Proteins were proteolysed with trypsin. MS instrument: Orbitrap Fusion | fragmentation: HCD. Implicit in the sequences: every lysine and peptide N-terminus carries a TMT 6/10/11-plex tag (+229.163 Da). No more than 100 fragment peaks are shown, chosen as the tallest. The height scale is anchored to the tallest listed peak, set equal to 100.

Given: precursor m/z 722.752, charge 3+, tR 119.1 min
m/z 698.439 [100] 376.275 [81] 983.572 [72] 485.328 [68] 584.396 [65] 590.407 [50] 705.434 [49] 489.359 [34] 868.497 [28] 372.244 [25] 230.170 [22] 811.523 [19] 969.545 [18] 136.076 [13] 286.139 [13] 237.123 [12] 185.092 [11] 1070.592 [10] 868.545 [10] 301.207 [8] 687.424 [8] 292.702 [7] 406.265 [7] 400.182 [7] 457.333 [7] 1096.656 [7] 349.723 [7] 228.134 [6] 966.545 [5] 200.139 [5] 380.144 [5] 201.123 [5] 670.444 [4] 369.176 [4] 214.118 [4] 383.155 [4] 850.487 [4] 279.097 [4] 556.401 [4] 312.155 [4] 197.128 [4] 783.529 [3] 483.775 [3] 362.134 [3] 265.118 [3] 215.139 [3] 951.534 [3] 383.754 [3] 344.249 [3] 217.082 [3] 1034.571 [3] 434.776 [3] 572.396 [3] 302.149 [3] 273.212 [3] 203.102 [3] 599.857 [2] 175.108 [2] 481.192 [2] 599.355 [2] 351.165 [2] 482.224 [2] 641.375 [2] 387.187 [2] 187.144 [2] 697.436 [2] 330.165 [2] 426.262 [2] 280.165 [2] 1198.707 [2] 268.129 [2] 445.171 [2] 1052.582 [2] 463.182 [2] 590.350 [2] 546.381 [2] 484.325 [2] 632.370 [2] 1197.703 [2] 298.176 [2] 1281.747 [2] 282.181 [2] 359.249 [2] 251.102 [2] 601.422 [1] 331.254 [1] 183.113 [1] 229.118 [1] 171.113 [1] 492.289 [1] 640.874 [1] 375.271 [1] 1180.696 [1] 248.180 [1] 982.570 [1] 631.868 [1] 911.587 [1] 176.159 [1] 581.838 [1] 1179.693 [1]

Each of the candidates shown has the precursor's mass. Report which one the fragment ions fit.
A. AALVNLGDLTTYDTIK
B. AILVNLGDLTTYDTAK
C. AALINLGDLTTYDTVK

Answer: A
Matched ions (b and y): 17 for A, 2 for B and 4 for C.

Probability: 0.99
Fragment assignments: 698.439 [b5], 376.275 [y1], 983.572 [b8], 485.328 [b3], 584.396 [b4], 590.407 [y3], 705.434 [y4], 489.359 [y2], 868.497 [y5], 372.244 [b2], 230.170 [whole tag], 811.523 [b6], 969.545 [y6], 136.076 [immonium Y], 286.139 [internal LGD], 237.123 [internal TY-CO], 185.092 [internal TT-H2O], 1070.592 [y7], 868.545 [b7], 301.207 [b1], 687.424 [y4-H2O], 400.182 [internal NLGD], 457.333 [a3], 1096.656 [b9], 228.134 [internal NL], 966.545 [b8-NH3], 200.139 [internal NL-CO], 380.144 [internal TYD], 201.123 [internal DL-CO], 670.444 [a5], 214.118 [internal VN], 850.487 [y5-H2O], 279.097 [internal YD], 556.401 [a4], 312.155 [internal DLT-H2O], 197.128 [internal LT-H2O], 783.529 [a6], 362.134 [internal TYD-H2O], 265.118 [internal TY], 215.139 [internal LT], 951.534 [y6-H2O], 344.249 [a2], 217.082 [internal DT], 572.396 [y3-H2O], 273.212 [a1], 203.102 [internal TT], 175.108 [internal TT-CO], 481.192 [internal TTYD], 387.187 [internal GDLT], 187.144 [internal LT-CO], 330.165 [internal DLT], 1198.707 [b10 M+1], 1052.582 [y7-H2O], 1197.703 [b10], 359.249 [y1-NH3], 251.102 [internal YD-CO], 229.118 [internal DL], 171.113 [internal LG], 1180.696 [b10-H2O M+1], 1179.693 [b10-H2O]